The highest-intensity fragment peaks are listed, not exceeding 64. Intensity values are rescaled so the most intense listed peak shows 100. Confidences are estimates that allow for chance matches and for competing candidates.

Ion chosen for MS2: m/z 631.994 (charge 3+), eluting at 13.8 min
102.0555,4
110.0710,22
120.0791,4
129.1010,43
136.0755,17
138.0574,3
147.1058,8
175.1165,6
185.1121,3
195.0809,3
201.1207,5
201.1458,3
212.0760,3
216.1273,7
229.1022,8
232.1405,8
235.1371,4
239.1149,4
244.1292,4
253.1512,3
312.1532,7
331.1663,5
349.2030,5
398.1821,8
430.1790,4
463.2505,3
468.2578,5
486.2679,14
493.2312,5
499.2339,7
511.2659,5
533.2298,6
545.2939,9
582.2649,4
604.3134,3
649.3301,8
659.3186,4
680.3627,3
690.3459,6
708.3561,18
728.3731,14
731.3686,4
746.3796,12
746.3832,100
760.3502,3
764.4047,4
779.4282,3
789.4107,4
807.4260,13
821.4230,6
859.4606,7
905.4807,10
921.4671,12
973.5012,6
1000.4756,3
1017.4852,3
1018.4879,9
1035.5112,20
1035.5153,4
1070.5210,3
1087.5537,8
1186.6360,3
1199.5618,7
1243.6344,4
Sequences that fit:
#1 SKDTLYVNNIPYHTTK 0.99
Molecular formula: C85H132N22O27 | Monoisotopic mass: 1892.9632 Da | Explained intensity: 67% | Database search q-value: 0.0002 | Neutral mass: 1892.960 Da
Identified fragments: 486.2679 is y4, 649.3301 is y5, 746.3832 is y6, 859.4606 is y7, 1087.5537 is y9, 545.2939 is b5, 708.3561 is b6, 807.4260 is b7, 921.4671 is b8, 1035.5112 is b9, 129.1010 is y1-18, 468.2578 is y4-18, 728.3731 is y6-18, 1070.5210 is y9-17, 690.3459 is b6-18, 789.4107 is b7-18, 1018.4879 is b9-17, 680.3627 is a6, 779.4282 is a7, 239.1149 is internal-HT, 244.1292 is internal-KD, 398.1821 is internal-PYH, 493.2312 is internal-DTLY, 499.2339 is internal-PYHT, 511.2659 is internal-IPYH, 110.0710 is H immonium, 136.0755 is Y immonium

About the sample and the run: The proteins had been digested by trypsin.